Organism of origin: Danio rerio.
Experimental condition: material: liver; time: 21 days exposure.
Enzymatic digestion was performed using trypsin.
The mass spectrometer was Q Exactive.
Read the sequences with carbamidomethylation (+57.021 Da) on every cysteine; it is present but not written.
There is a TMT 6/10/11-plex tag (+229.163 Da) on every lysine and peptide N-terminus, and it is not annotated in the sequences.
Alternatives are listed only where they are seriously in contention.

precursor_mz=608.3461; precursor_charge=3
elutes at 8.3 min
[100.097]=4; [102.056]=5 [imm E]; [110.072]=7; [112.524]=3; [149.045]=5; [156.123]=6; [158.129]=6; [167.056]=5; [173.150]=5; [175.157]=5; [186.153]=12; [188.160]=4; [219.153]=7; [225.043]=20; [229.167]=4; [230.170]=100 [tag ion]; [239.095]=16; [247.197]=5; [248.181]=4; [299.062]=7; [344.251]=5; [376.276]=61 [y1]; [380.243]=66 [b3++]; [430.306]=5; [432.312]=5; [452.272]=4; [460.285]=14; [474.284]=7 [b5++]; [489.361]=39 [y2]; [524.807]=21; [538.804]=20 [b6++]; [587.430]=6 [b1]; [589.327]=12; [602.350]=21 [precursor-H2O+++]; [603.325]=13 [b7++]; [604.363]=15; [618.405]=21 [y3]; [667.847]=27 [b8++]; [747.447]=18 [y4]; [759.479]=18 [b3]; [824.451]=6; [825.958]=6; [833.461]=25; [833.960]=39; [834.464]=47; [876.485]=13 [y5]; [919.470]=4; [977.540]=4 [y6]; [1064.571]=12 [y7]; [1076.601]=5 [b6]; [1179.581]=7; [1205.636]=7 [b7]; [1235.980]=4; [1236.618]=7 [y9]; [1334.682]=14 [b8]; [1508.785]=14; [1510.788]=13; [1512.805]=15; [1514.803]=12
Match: KGDSTEEELK
Probability correct: 0.99
Elemental formula: C70[13C]12H138N15[15N]3O27
Calculated monoisotopic mass: 1822.0292 Da
Precursor mass error: -7.0 ppm
Explained intensity: 55%
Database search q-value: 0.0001
Protein: Large ribosomal subunit protein eL13 (rpl13, Q90Z10)
Position in protein: 136-145
Organism: Danio rerio
Neutral mass: 1822.016 Da
Stretches of unproven order: G2-D3